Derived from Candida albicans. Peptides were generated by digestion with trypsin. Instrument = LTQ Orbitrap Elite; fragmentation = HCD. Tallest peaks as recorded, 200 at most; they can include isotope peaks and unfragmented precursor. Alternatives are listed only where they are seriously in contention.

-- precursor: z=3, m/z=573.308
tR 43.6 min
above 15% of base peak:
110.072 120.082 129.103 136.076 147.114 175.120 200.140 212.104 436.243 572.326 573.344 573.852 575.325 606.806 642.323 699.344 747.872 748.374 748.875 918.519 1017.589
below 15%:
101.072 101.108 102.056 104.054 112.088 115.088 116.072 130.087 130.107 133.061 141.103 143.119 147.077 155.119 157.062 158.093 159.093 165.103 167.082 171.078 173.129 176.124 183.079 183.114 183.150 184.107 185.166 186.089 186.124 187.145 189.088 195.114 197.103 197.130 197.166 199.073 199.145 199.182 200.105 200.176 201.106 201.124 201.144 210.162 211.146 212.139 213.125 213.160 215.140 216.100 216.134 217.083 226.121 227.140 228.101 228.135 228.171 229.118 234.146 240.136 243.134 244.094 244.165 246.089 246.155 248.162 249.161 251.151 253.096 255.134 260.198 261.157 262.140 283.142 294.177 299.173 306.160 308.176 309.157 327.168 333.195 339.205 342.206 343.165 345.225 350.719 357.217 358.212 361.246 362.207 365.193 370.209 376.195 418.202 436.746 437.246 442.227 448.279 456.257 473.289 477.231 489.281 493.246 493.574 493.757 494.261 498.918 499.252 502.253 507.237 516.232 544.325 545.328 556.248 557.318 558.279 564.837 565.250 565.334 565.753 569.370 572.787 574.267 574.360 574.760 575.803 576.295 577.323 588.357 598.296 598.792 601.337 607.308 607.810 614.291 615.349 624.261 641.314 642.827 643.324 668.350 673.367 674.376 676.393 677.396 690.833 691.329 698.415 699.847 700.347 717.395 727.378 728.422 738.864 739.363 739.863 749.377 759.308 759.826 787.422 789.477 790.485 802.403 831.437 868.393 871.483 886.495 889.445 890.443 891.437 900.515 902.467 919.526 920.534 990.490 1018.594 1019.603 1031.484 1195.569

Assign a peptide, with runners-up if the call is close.
LNHHLLTSEEAQVAR
Chance of being right: 0.99
Competing matches: n/a

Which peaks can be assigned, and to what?
175.120 [y1 +R], 246.155 [y2 +A], 345.225 [y3 +V], 473.289 [y4 +Q], 544.325 [y5 +A], 673.367 [y6 +E], 802.403 [y7 +E], 889.445 [y8 +S], 990.490 [y9 +T], 228.135 [b2 +LN], 365.193 [b3 +H], 502.253 [b4 +H], 615.349 [b5 +L], 308.176 [b5²⁺], 728.422 [b6 +L], 158.093 [y1-NH3], 456.257 [y4-NH3], 668.350 [y12-H2O²⁺], 299.173 [b5-H2O²⁺], 200.140 [a2], 101.072 [imm Q], 102.056 [imm E], 110.072 [imm H], 112.088 [imm R-NH3], 176.124 [y1 iso1], 545.328 [y5 iso1], 674.376 [y6 iso1]
Apparently also in the isolation window: KVELVESTIK (2+), giving 147.114 [y1], 228.171 [b2], 260.198 [y2], 357.217 [b3], 361.246 [y3], 448.279 [y4], 569.370 [b5], 577.323 [y5], 676.393 [y6], 698.415 [b6], 789.477 [y7], 886.495 [b8], 918.519 [y8], 1017.589 [y9]